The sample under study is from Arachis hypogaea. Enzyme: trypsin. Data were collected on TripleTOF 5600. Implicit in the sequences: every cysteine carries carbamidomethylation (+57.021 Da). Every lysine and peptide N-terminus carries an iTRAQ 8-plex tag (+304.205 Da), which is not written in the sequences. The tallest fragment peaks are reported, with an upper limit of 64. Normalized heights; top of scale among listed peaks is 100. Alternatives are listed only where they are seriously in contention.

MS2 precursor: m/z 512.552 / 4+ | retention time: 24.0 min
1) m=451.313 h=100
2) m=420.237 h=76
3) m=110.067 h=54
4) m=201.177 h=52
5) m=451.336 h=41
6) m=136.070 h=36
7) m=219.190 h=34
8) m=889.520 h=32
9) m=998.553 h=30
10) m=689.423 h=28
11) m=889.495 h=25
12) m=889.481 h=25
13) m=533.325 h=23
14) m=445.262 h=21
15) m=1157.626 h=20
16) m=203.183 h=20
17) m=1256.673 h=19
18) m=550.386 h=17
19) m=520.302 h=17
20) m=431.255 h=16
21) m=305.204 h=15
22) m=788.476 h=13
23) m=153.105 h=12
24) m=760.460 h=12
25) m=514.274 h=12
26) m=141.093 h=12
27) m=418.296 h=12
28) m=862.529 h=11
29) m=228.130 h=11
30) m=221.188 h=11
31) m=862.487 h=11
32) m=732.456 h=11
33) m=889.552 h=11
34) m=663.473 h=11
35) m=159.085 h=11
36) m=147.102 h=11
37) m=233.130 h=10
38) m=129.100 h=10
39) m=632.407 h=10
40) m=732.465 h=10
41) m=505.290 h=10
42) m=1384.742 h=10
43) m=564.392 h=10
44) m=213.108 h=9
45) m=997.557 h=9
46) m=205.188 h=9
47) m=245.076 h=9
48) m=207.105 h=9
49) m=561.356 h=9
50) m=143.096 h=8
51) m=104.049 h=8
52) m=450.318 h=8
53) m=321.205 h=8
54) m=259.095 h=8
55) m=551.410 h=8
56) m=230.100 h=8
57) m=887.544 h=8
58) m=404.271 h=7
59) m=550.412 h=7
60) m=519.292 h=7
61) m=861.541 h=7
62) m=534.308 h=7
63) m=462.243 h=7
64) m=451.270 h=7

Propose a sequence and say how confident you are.
REGLEHMVQLVK (0.98)

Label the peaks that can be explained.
[(445.262, "b(5)++"), (451.313, "y(1)"), (462.243, "b(9)+++"), (550.386, "y(2)"), (663.473, "y(3)"), (732.465, "a(4)"), (760.460, "b(4)"), (889.495, "b(5)"), (1157.626, "b(7)"), (1256.673, "b(8)"), (1384.742, "b(9)")]

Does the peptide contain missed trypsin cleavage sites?
1, after R1.

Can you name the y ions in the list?
y1, y2 and y3.